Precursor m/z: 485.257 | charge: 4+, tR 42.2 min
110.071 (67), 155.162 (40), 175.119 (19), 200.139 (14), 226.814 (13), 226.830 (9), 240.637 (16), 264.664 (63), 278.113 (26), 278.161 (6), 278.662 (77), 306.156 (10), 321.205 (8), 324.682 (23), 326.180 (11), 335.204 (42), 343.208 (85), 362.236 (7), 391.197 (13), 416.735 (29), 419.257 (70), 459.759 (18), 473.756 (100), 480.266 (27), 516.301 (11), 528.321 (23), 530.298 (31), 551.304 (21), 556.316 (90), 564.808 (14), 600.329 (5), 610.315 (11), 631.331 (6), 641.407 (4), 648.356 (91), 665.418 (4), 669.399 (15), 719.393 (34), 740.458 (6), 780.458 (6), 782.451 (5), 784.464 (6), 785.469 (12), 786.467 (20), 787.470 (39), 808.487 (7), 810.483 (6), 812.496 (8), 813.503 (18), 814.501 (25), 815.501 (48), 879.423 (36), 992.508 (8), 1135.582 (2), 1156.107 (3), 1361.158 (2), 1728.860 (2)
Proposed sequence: [TMTpro]-GGHIYNIC[Carbamidomethyl]APAHPAR (99%)
Modified residues: a TMTpro tag on the N-terminus and carbamidomethylation on C8
Bond coverage: 13 of 14
Order not fixed by the main ion series: P13-A14
Peak assignments: immonium H at 110.071, y1 at 175.119, y4(2+) at 240.637, int. YN at 278.113, b3(2+) at 278.662, int. PAH at 306.156, y6(2+) at 324.682, y3-NH3 at 326.180, b4(2+) at 335.204, y3 at 343.208, b1 at 362.236, int. IYN at 391.197, b5(2+) at 416.735, b2 at 419.257, b6(2+) at 473.756, y4 at 480.266, a3 at 528.321, b7(2+) at 530.298, y5 at 551.304, b3 at 556.316, b8(2+) at 610.315, y6-NH3 at 631.331, a4 at 641.407, y6 at 648.356, b4 at 669.399, y7 at 719.393, y8 at 879.423, y9 at 992.508

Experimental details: Proteolysis was carried out with trypsin. Measured on Orbitrap Fusion Lumos.